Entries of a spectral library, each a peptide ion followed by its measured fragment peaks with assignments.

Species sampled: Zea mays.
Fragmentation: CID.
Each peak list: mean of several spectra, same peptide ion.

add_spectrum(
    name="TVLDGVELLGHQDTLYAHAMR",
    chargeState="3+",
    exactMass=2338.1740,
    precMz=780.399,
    mass=np.array([233.127, 261.122, 376.147, 404.244, 429.230, 459.216, 475.280, 486.252, 495.219, 523.214, 541.170, 562.310, 578.254, 585.287, 626.258, 654.253, 661.378, 671.810, 700.320, 708.014, 713.683, 718.401, 748.354, 756.860, 775.419, 785.292, 813.403, 861.427, 877.924, 906.458, 927.459, 955.966, 962.473, 998.403, 1013.482, 1037.498, 1061.512, 1070.023, 1077.502, 1184.567, 1205.559, 1299.593]),
    rel=np.array([22, 12, 43, 9, 11, 9, 11, 9, 24, 41, 7, 25, 13, 13, 9, 34, 11, 9, 20, 7, 22, 22, 35, 15, 94, 16, 15, 7, 32, 78, 9, 36, 9, 9, 57, 42, 8, 100, 7, 17, 8, 22]),
    annotation=["", "", "", "", "b4", "", "", "b5", "", "", "", "", "", "y5", "", "", "", "y11^2+", "y12^2+", "", "y19^3+", "", "y6", "y13^2+", "", "", "y14^2+", "y7", "", "", "y16^2+", "y17^2+", "y8", "", "y18^2+", "", "y19-NH3^2+", "y19^2+", "y9", "", "y10", ""]
)
ID confidence: 99%

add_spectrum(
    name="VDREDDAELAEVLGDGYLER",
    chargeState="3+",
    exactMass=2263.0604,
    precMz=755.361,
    mass=np.array([417.239, 461.729, 465.686, 508.224, 522.227, 557.746, 580.301, 608.269, 615.263, 622.266, 637.320, 671.799, 730.289, 752.347, 791.358, 792.350, 801.325, 809.367, 831.300, 902.374, 922.450, 930.368, 1001.403, 1015.449, 1021.518, 1043.451, 1114.488, 1150.558, 1221.594, 1243.530, 1342.594]),
    rel=np.array([3, 3, 7, 4, 14, 18, 4, 3, 3, 29, 20, 11, 6, 20, 4, 3, 8, 100, 3, 3, 47, 38, 3, 2, 13, 15, 10, 7, 4, 17, 5]),
    annotation=["y3", "y8^2+", "b8^2+", "", "b9^2+", "b10^2+", "y4", "", "b5", "b11^2+", "y5", "b12^2+", "b6", "y6", "y7-H2O", "y7-H2O isotope", "b7", "y7", "", "a8", "y8", "b8", "", "a9", "y9", "b9", "b10", "y10", "y11", "b11", "b12"]
)
ID confidence: 99%

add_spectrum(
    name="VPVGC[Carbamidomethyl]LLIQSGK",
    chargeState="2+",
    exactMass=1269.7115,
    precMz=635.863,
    mass=np.array([291.161, 296.191, 401.210, 402.191, 414.173, 419.217, 444.219, 499.264, 527.256, 532.300, 550.249, 557.306, 577.315, 586.320, 612.346, 626.324, 626.847, 640.339, 645.383, 671.370, 672.391, 726.295, 739.406, 753.423, 758.465, 801.435, 839.376, 844.463, 852.488, 881.479, 918.494, 975.515, 980.544, 1074.583, 1171.635]),
    rel=np.array([9, 4, 5, 5, 5, 15, 5, 3, 7, 16, 32, 8, 4, 100, 4, 6, 4, 11, 16, 8, 10, 33, 11, 7, 15, 9, 30, 9, 8, 5, 11, 56, 3, 28, 8]),
    annotation=["y3", "b3", "y4-H2O", "y4-NH3", "int PVGC[Carbamidomethyl]", "y4", "int GC[Carbamidomethyl]LL", "", "int PVGC[Carbamidomethyl]L", "y5", "", "", "y11-H2O^2+", "y11^2+", "", "b6", "parent-H2O^2+", "int PVGC[Carbamidomethyl]LL", "y6", "", "", "", "b7", "", "y7", "", "", "", "b8", "", "y8", "y9", "b9", "y10", "y11"]
)
ID confidence: 99%

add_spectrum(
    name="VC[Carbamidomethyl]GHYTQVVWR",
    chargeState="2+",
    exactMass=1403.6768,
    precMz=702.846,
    mass=np.array([243.074, 327.115, 344.164, 355.111, 361.191, 426.185, 454.179, 460.260, 490.177, 518.174, 544.778, 555.768, 559.326, 564.280, 573.286, 589.246, 617.242, 619.232, 644.295, 644.792, 653.301, 657.331, 685.314, 687.382, 693.831, 694.329, 700.276, 718.289, 735.315, 770.417, 771.415, 788.429, 828.330, 846.340, 917.415, 933.482, 934.478, 945.413, 951.490, 1044.478, 1088.550, 1145.569]),
    rel=np.array([4, 3, 7, 11, 16, 33, 38, 26, 4, 8, 37, 7, 20, 6, 51, 24, 32, 8, 7, 12, 100, 8, 11, 29, 19, 27, 6, 13, 3, 4, 4, 89, 4, 13, 3, 3, 5, 17, 90, 15, 13, 38]),
    annotation=["", "", "y2-NH3", "int C[Carbamidomethyl]GH", "y2", "a4", "b4", "y3", "", "int C[Carbamidomethyl]GHY", "y8^2+", "", "y4", "y9-H2O^2+", "y9^2+", "a5", "b5", "", "y10-H2O^2+", "y10-NH3^2+", "y10^2+", "", "", "y5", "parent-H2O^2+", "parent-NH3^2+", "b6-H2O", "b6", "", "y6-H2O", "", "y6", "b7-H2O", "b7", "a8", "y7-H2O", "", "b8", "y7", "b9", "y8", "y9"]
)
ID confidence: 99%

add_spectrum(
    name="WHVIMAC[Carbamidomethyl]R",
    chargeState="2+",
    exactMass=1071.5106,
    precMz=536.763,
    mass=np.array([209.134, 224.113, 279.118, 296.145, 307.112, 318.116, 324.138, 335.143, 350.211, 389.154, 406.179, 415.228, 423.207, 433.210, 443.714, 448.707, 474.276, 476.266, 491.270, 514.242, 519.237, 520.193, 527.743, 528.241, 539.214, 602.331, 604.319, 605.312, 633.278, 650.301, 667.334, 715.341, 717.404, 721.336, 735.370, 749.369, 759.351, 799.366, 809.358, 832.381, 832.441, 853.390, 886.425]),
    rel=np.array([4, 6, 3, 6, 13, 4, 33, 2, 2, 3, 8, 1, 16, 2, 25, 1, 4, 3, 1, 1, 2, 3, 3, 31, 3, 4, 2, 4, 1, 77, 2, 69, 2, 1, 2, 100, 3, 3, 1, 16, 10, 1, 14]),
    annotation=["", "", "", "a2", "", "y2-NH3", "b2", "y2", "int HVI", "y3-NH3", "y3", "int VIMA", "b3", "", "y7^2+", "", "", "", "", "", "", "y4-NH3", "parent-H2O^2+", "parent-NH3^2+", "", "", "", "", "y5-NH3", "y5", "b5", "", "", "", "", "y6", "", "", "", "", "", "", "y7"]
)
ID confidence: 99%